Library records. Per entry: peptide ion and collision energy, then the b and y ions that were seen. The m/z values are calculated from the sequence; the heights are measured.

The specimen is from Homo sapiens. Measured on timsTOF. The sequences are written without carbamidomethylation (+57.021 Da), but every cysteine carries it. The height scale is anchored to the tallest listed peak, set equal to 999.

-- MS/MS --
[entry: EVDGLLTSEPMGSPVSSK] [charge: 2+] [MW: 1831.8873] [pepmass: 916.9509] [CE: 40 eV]
#peak_mz	Relative intensity	annotation
321.18	557	y3
344.15	430	b3
401.17	412	b4
420.25	527	y4
514.25	642	b5
517.30	999	y5
604.33	442	y6
627.33	472	b6
661.35	412	y7
728.38	272	b7
792.39	176	y8
889.44	720	y9
944.46	357	b9
1018.49	805	y10
1105.52	315	y11
1172.55	291	b11
1206.57	612	y12
1316.60	200	b13
1319.65	291	y13
1512.73	375	b15

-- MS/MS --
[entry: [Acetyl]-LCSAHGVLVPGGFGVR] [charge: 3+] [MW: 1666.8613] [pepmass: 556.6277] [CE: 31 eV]
#peak_mz	Relative intensity	annotation
268.15	66	y5²⁺
306.13	284	b5²⁺
334.64	376	b6²⁺
345.19	482	y7²⁺
384.18	138	b7²⁺
440.72	204	b8²⁺
478.28	108	y4
535.30	288	y5
592.32	340	y6
611.26	112	b5
668.28	208	b6
669.34	62	b13²⁺
689.37	999	y7
756.89	192	y15²⁺
767.35	264	b7
788.44	84	y8
880.43	70	b8
901.53	126	y9
979.50	264	b9
1057.62	146	y11

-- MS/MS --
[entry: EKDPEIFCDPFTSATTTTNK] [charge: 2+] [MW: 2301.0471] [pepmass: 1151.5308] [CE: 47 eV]
#peak_mz	Relative intensity	annotation
599.27	999	b5
665.35	458	y6
712.35	541	b6
736.38	302	y7
1019.45	504	b8
1134.48	532	b9
1443.64	550	y13

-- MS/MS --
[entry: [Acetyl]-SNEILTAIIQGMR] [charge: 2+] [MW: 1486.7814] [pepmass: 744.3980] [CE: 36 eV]
#peak_mz	Relative intensity	annotation
244.09	386	b2
306.16	613	y2
363.18	411	y3
373.14	472	b3
486.22	564	b4
491.24	766	y4
599.30	233	b5
604.32	729	y5
700.35	264	b6
717.41	337	y6
771.39	411	b7
788.44	294	y7
884.47	447	b8
889.49	999	y8
997.56	239	b9
1002.58	736	y9
1115.66	496	y10
1244.70	319	y11

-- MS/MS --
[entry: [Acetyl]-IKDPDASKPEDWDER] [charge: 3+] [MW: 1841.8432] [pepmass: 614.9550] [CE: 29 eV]
#peak_mz	Relative intensity	annotation
284.20	551	b2
304.16	319	y2
399.22	352	b3
473.70	945	y7²⁺
605.27	394	y4
616.78	398	y10²⁺
674.29	580	y11²⁺
682.34	357	b6
722.82	771	y12²⁺
769.37	725	b7
770.35	328	b13²⁺
780.33	742	y13²⁺
834.87	311	b14²⁺
844.38	386	y14²⁺
849.34	232	y6
897.47	162	b8
946.39	999	y7

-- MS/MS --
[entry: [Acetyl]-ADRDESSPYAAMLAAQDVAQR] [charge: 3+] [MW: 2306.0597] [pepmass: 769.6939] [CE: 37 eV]
#peak_mz	Relative intensity	annotation
315.13	146	b5²⁺
374.21	146	y3
385.18	157	b3
394.21	254	y7²⁺
402.16	212	b7²⁺
429.73	235	y8²⁺
450.69	381	b8²⁺
473.28	280	y4
486.27	103	y9²⁺
500.21	101	b4
532.22	280	b9²⁺
551.79	263	y10²⁺
567.74	999	b10²⁺
588.31	266	y5
603.26	729	b11²⁺
629.25	181	b5
668.78	331	b12²⁺
716.28	172	b6
716.37	245	y6
725.32	223	b13²⁺
760.84	315	b14²⁺
787.41	432	y7
796.36	165	b15²⁺
796.40	87	y15²⁺
803.32	251	b7
858.44	350	y8
900.37	141	b8
917.90	205	b17²⁺
971.53	190	y9
1063.43	85	b9
1102.57	183	y10
1134.47	96	b10
1173.60	186	y11
1205.51	85	b11
1244.64	108	y12
1336.55	110	b12

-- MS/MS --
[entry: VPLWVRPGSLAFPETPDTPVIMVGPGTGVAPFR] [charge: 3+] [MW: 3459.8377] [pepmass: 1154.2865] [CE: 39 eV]
#peak_mz	Relative intensity	annotation
594.81	999	y12²⁺
646.37	220	y6
751.46	144	b6
874.48	261	b16²⁺
901.49	301	y9
958.51	373	y10
1069.55	189	y21²⁺
1137.12	405	b21²⁺
1188.62	292	y12
1252.17	356	b23²⁺
1280.69	450	b24²⁺
1323.76	216	b12

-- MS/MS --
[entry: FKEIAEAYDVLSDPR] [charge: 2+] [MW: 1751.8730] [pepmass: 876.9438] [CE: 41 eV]
#peak_mz	Relative intensity	annotation
272.17	770	y2
276.17	714	b2
387.20	363	y3
405.21	714	b3
474.23	999	y4
518.30	486	b4
587.31	257	y5
589.33	502	b5
686.38	246	y6
718.38	865	b6
789.41	195	b7
801.41	229	y7
952.48	329	b8
964.47	882	y8
1035.51	480	y9
1164.55	491	y10
1166.57	201	b10
1235.59	346	y11
1279.66	240	b11
1348.67	324	y12
1481.72	290	b13

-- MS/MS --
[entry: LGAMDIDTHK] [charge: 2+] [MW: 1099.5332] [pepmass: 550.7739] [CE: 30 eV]
#peak_mz	Relative intensity	annotation
242.15	227	b3
488.22	182	b5
500.25	153	y4
601.30	179	b6
613.33	239	y5
716.33	175	b7
728.36	999	y6
859.40	201	y7
930.43	188	y8
954.43	255	b9
987.46	185	y9

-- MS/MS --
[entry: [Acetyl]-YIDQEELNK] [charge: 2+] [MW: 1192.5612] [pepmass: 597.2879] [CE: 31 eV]
#peak_mz	Relative intensity	annotation
261.16	948	y2
374.24	563	y3
434.19	355	b3
503.28	538	y4
562.25	274	b4
632.32	715	y5
691.29	654	b5
760.38	487	y6
820.34	360	b6
875.41	999	y7
988.49	188	y8

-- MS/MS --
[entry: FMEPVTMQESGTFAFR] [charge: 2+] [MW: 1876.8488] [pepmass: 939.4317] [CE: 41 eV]
#peak_mz	Relative intensity	annotation
279.12	573	b2
322.19	808	y2
393.22	660	y3
408.16	426	b3
505.21	747	b4
540.29	764	y4
604.28	747	b5
641.34	947	y5
698.36	304	y6
705.33	469	b6
785.39	686	y7
836.37	625	b7
914.44	981	y8
964.43	539	b8
1042.50	912	y9
1093.47	365	b9
1173.54	521	y10
1274.58	269	y11
1470.70	999	y13
1556.68	269	b14

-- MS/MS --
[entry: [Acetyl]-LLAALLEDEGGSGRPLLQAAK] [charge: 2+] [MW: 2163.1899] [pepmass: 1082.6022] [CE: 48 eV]
#peak_mz	Relative intensity	annotation
340.22	603	b3
411.26	999	b4
740.47	194	y7
766.47	324	b7
881.50	283	b8
953.59	149	y9
1154.66	153	y12
1211.62	185	b12
1398.73	338	y14
1527.78	360	y15

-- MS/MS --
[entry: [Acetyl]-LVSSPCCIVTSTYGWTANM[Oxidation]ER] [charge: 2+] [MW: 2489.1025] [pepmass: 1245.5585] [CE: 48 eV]
#peak_mz	Relative intensity	annotation
255.17	775	b2
342.20	782	b3
429.23	500	b4
451.20	543	y3
565.24	753	y4
636.28	434	y5
686.32	304	b6
737.32	999	y6
846.35	326	b7
923.40	282	y7
959.43	413	b8
980.43	268	y8
1058.50	369	b9
1143.49	622	y9
1159.55	427	b10
1244.54	572	y10
1246.58	449	b11
1331.57	470	y11

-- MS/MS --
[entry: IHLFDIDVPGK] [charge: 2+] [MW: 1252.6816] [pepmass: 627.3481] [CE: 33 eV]
#peak_mz	Relative intensity	annotation
251.15	572	b2
301.19	275	y3
364.23	999	b3
400.26	339	y4
511.30	201	b4
515.28	219	y5
626.33	198	b5
628.37	399	y6
739.41	109	b6
743.39	169	y7
854.44	543	b7
890.46	290	y8
953.51	452	b8
1003.55	628	y9
1107.58	191	b10